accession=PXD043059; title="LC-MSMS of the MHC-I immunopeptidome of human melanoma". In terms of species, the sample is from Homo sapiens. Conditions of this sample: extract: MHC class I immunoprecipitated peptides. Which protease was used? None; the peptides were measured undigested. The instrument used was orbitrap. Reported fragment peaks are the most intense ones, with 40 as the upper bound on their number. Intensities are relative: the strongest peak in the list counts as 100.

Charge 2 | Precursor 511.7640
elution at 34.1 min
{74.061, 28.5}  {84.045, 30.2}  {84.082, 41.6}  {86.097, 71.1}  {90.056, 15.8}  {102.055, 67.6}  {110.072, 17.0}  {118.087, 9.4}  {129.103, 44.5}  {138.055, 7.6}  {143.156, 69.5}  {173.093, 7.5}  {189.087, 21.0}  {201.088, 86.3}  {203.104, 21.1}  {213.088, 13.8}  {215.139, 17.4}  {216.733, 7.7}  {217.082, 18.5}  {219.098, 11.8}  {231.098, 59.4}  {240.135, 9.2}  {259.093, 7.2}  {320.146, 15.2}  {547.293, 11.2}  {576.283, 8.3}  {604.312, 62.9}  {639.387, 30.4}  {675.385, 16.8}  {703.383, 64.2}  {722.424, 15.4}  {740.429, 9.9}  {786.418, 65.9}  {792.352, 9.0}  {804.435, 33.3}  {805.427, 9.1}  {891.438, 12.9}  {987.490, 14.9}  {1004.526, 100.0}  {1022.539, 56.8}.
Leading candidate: KM(ox)LSAGVTEA, 99%
Mods: oxidation on M2
Molecular formula: C42H75N11O16S
Error: +2.0 ppm
Intensity explained: 54%
Cleavages seen: 5 of 9
Taxon: Homo sapiens
Order not fixed by the main ion series: K1-A5
Ion assignments:
201.088  y2-H2O
86.097  imm L/I
102.055  imm E
786.418  b8-H2O
703.383  b7
604.312  b6
84.082  imm K-NH3
804.435  b8
639.387  b7-CH4SO
84.045  imm E-H2O
74.061  imm T
675.385  a7
90.056  y1
320.146  y3
219.098  y2
547.293  b5
740.429  b8-CH4SO